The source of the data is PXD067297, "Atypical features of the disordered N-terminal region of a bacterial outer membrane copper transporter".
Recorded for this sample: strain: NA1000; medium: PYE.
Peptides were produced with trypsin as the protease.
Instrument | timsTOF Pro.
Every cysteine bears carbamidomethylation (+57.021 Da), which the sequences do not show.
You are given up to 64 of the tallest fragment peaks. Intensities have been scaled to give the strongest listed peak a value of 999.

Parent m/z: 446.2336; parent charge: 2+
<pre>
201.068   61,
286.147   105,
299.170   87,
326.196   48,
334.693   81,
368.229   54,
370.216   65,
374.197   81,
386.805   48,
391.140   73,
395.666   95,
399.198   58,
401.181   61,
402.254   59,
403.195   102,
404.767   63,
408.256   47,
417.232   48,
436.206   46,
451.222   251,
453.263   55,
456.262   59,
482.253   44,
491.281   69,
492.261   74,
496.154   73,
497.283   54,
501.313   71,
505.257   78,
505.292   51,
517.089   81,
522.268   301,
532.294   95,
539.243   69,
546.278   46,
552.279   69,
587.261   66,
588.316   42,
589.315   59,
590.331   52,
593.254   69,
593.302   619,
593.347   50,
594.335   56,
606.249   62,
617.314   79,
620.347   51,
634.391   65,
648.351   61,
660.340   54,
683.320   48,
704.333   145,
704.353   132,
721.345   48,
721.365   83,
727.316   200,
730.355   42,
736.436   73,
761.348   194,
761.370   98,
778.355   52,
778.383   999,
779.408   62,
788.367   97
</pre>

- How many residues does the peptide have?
  8 residues.

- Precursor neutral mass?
  890.453 Da = 2 × (m/z − 1.00728).

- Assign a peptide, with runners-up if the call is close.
  * LGQAAFER (high)

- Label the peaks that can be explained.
  778.383 is y7, 593.302 is y5, 522.268 is y4, 451.222 is y3, 761.348 is y7-NH3, 704.333 is y6-NH3, 286.147 is y2-H2O, 299.170 is b3, 721.365 is y6, 588.316 is b6

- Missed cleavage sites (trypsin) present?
  None were missed.